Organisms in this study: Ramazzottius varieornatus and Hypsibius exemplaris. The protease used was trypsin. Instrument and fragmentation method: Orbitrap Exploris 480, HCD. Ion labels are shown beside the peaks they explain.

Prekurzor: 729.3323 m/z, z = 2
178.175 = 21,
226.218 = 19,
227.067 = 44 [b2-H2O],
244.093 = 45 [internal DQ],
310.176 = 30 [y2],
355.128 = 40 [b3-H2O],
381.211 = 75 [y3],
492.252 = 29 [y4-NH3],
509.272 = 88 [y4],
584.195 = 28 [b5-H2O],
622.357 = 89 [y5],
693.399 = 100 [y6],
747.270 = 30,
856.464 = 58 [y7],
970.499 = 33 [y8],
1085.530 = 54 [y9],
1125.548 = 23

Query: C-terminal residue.
Residue: lysine (K).

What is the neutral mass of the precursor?
The calculation (m/z − 1.00728) × 2 returns 1456.650 Da.

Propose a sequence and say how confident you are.
* EDQDNYAIQAYK (confident, 99%)

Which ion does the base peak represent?
The ion at m/z 693.399 is y6, corresponding to the last 6 residues (AIQAYK), charge 1+.